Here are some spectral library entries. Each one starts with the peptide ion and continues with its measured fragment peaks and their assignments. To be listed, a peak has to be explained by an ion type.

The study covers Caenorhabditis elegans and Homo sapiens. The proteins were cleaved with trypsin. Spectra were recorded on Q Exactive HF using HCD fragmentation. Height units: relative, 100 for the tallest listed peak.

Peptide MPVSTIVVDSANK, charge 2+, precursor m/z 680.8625
(104.053, 89%) <imm M>, (129.103, 100%) <y1-18>, (130.087, 38%) <y1-17>, (147.113, 73%) <y1>, (201.106, 26%) <a2>, (229.099, 26%) <b2>, (261.156, 27%) <y2>, (284.162, 27%) <internal PVS>, (328.169, 62%) <b3>, (332.194, 14%) <y3>,
(401.238, 14%) <internal VSTI>, (419.225, 40%) <y4>, (615.346, 18%) <y12^2>, (633.322, 34%) <y6>, (732.391, 47%) <y7>, (845.477, 19%) <y8>, (946.516, 16%) <y9>, (1033.556, 71%) <y10>, (1132.615, 27%) <y11>
Confidence: confident

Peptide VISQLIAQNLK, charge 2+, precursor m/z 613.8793
(86.097, 100%) <imm L/I>, (101.072, 10%) <imm Q>, (129.103, 13%) <y1-18>, (130.086, 9%) <y1-17>, (147.113, 16%) <y1>, (173.129, 7%) <internal IS-28>, (185.165, 98%) <a2>, (199.180, 9%) <internal LI-28>, (200.103, 4%) <internal AQ>, (201.123, 9%) <internal IS>,
(213.160, 38%) <b2>, (214.155, 5%) <internal QL-28>, (216.098, 25%) <internal SQ>, (227.176, 6%) <internal LI>, (242.149, 3%) <internal QL>, (260.198, 6%) <y2>, (311.171, 4%) <internal ISQ-18>, (314.145, 4%) <internal AQN>, (329.182, 16%) <internal ISQ>, (357.213, 3%) <y3-17>,
(374.240, 9%) <y3>, (427.229, 5%) <internal IAQN>, (442.267, 4%) <internal ISQL>, (485.273, 5%) <y4-17>, (502.298, 6%) <y4>, (541.341, 5%) <b5>, (573.336, 23%) <y5>, (686.420, 21%) <y6>, (799.504, 13%) <y7>, (1014.596, 18%) <y9>
Confidence: confident

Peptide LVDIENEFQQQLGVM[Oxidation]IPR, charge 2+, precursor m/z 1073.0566
(175.119, 18%) <y1>, (185.165, 30%) <a2>, (201.124, 33%) <internal DI-28>, (213.160, 27%) <b2>, (226.083, 7%) <internal EN-18>, (229.118, 17%) <internal DI>, (243.133, 11%) <internal IE>, (244.093, 18%) <internal EN>, (255.145, 12%) <y2-17>, (257.124, 4%) <internal QQ>,
(272.172, 91%) <y2>, (276.134, 4%) <internal FQ>, (328.187, 100%) <b3>, (355.123, 8%) <internal ENE-18>, (357.177, 9%) <internal IEN>, (358.160, 17%) <internal DIE>, (373.136, 9%) <internal ENE>, (385.255, 25%) <y3>, (391.158, 8%) <internal NEF>, (413.276, 20%) <a4>,
(441.270, 10%) <b4>, (457.231, 10%) <internal VDIE>, (468.292, 18%) <y4-64>, (486.222, 6%) <internal IENE>, (532.293, 31%) <y4>, (567.362, 5%) <y5-64>, (570.318, 9%) <b5>, (624.383, 40%) <y6-64>, (631.359, 9%) <y5>, (667.329, 6%) <b6-17>,
(688.381, 62%) <y6>, (737.467, 20%) <y7-64>, (796.372, 9%) <b7-17>, (801.468, 28%) <y7>, (813.399, 10%) <b7>, (865.527, 20%) <y8-64>, (929.523, 22%) <y8>, (993.586, 25%) <y9-64>, (1040.558, 7%) <y9-17>, (1057.584, 26%) <y9>,
(1121.645, 27%) <y10-64>, (1168.613, 8%) <y10-17>, (1185.642, 25%) <y10>, (1268.710, 38%) <y11-64>, (1332.711, 28%) <y11>, (1397.747, 15%) <y12-64>, (1461.760, 10%) <y12>, (1511.795, 27%) <y13-64>, (1575.795, 18%) <y13>, (1640.839, 20%) <y14-64>,
(1704.839, 13%) <y14>, (1868.956, 5%) <y16-64>
Confidence: confident

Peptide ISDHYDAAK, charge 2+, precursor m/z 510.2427
(84.081, 63%) <imm K-17>, (86.097, 82%) <imm L/I>, (110.072, 80%) <imm H>, (129.102, 84%) <y1-18>, (130.087, 51%) <y1-17>, (136.076, 19%) <imm Y>, (147.113, 100%) <y1>, (173.128, 11%) <a2>, (201.123, 12%) <b2>, (218.150, 11%) <y2>,
(289.188, 6%) <y3>, (352.673, 6%) <y6^2>, (453.702, 9%) <y8^2>, (567.278, 6%) <y5>, (704.341, 6%) <y6>
Confidence: confident

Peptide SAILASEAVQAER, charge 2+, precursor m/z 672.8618
(102.056, 4%) <imm E>, (131.082, 11%) <a2>, (143.118, 11%) <internal AV-28>, (157.134, 12%) <internal AI-28>, (159.077, 29%) <b2>, (171.113, 22%) <internal AV>, (175.119, 29%) <y1>, (185.129, 14%) <internal AI>, (199.181, 14%) <internal IL-28>, (201.088, 3%) <internal EA>,
(227.176, 13%) <internal IL>, (244.165, 9%) <a3>, (254.150, 8%) <b3-18>, (272.161, 100%) <b3>, (288.118, 4%) <internal ASE>, (298.212, 3%) <internal AIL>, (304.163, 4%) <y2>, (357.251, 4%) <a4>, (367.234, 3%) <b4-18>, (375.198, 11%) <y3>,
(385.244, 11%) <b4>, (428.287, 5%) <a5>, (456.281, 6%) <b5>, (503.256, 15%) <y4>, (602.328, 19%) <y5>, (802.410, 19%) <y7>, (871.424, 4%) <y8-18>, (889.440, 89%) <y8>, (942.463, 8%) <y9-18>, (960.476, 93%) <y9>,
(1073.559, 51%) <y10>, (1186.649, 3%) <y11>
Confidence: confident

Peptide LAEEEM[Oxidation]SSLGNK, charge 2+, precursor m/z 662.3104
(102.055, 31%) <imm E>, (129.102, 46%) <y1-18>, (130.086, 20%) <y1-17>, (147.113, 47%) <y1>, (157.134, 100%) <a2>, (173.092, 17%) <internal AE-28>, (173.128, 13%) <internal SL-28>, (183.112, 12%) <internal SL-18>, (185.129, 86%) <b2>, (201.086, 21%) <internal AE>,
(201.123, 16%) <internal SL>, (231.099, 10%) <internal EE-28>, (241.082, 28%) <internal EE-18>, (258.143, 11%) <internal SLG>, (259.093, 22%) <internal EE>, (261.155, 18%) <y2>, (314.171, 21%) <b3>, (318.178, 50%) <y3>, (431.264, 14%) <y4>, (518.291, 10%) <y5>,
(588.300, 8%) <y6-17>, (605.325, 28%) <y6>, (752.357, 16%) <y7>, (817.406, 18%) <y8-64>, (881.397, 23%) <y8>, (1010.445, 22%) <y9>, (1075.489, 15%) <y10-64>, (1139.474, 20%) <y10>, (1210.514, 13%) <y11>
Confidence: confident